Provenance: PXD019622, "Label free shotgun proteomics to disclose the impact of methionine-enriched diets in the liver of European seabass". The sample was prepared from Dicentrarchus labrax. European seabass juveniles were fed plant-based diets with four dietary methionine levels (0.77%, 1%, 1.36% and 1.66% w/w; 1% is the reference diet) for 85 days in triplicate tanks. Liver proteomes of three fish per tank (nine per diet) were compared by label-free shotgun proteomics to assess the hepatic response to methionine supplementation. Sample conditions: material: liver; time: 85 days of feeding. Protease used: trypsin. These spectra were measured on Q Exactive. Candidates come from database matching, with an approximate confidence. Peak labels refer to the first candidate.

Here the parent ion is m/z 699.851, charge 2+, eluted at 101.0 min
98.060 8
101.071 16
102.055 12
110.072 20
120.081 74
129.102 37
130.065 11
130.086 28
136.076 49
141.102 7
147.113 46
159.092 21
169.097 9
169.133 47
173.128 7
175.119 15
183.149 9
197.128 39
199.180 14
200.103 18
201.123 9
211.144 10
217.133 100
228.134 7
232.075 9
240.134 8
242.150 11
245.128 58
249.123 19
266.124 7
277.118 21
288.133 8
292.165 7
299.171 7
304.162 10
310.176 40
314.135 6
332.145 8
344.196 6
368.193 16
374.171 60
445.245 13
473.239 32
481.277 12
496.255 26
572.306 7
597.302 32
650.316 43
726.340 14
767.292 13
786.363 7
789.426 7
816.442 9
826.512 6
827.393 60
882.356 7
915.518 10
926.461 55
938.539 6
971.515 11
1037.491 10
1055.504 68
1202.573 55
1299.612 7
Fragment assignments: y1 at 147.113, y2 at 310.176, y3 at 496.255, y4 at 597.302, y5 at 726.340, y6 at 827.393, y7 at 926.461, y8 at 1055.504, y9 at 1202.573, y10^2 at 650.316, b2 at 197.128, b3 at 344.196, b4 at 473.239, b5 at 572.306, y1-H2O at 129.102, y1-NH3 at 130.086, y2-H2O at 292.165, y8-H2O at 1037.491, a2 at 169.133, a4 at 445.245, int. VT-CO at 173.128, int. VT at 201.123, int. PF-CO at 217.133, int. PF at 245.128, int. FE-CO at 249.123, int. FE at 277.118, int. TW at 288.133, int. TET-H2O at 314.135, int. TET at 332.145, int. PFE at 374.171, immonium E at 102.055, immonium F at 120.081, immonium Y at 136.076, immonium W at 159.092
Ranking: {"VPFEVTETWYK": 0.99}
PTMs: none; Explained intensity: 78%; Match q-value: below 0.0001; From protein: Leucine rich pentatricopeptide repeat containing (lrpprc, A0A8C4NXJ6); Location: 1016-1026; Neutral mass: 1397.687 Da